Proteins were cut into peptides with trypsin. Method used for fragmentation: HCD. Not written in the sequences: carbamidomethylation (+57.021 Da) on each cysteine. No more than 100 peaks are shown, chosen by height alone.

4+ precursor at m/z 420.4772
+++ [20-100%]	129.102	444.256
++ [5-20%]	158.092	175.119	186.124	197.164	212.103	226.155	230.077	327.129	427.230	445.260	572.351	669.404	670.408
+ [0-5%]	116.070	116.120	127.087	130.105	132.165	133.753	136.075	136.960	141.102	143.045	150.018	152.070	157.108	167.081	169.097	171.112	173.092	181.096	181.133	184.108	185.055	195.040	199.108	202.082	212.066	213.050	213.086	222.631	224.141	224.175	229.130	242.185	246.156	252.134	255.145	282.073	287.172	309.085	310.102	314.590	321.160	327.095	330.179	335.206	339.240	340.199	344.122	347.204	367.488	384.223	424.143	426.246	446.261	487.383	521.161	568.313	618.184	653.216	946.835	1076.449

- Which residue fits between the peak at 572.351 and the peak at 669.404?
  Gap: 97.053 | Match: proline (P) | Residue mass: 97.053

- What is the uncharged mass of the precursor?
  By the relation M = (m/z − 1.00728) × 4, M is 1677.880 Da.

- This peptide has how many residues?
  Peptide length = 15 residues.

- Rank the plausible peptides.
  - KIPNDNDNVPKPTAR	99%

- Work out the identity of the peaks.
  157.108 = y1-H2O, 158.092 = y1-NH3, 175.119 = y1, 222.631 = y4++, 224.175 = b2-H2O, 229.130 = y2-NH3, 242.185 = b2, 246.156 = y2, 327.129 = internal-PND, 330.179 = y3-NH3, 335.206 = y6++, 339.240 = b3, 344.122 = internal-NDN, 347.204 = y3, 426.246 = y4-H2O, 427.230 = y4-NH3, 444.256 = y4, 445.260 = y4 13C, 446.261 = y4 13C2, 568.313 = b5, 572.351 = y5, 669.404 = y6, 670.408 = y6 13C

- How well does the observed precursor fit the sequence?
  Calculation gives m/z 420.4772, hence an error of -0.1 ppm.

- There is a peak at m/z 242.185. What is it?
  m/z 242.185, ion b2, the first 2 residues (KI), charge 1+.

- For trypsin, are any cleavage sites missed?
  1 skipped, after K1.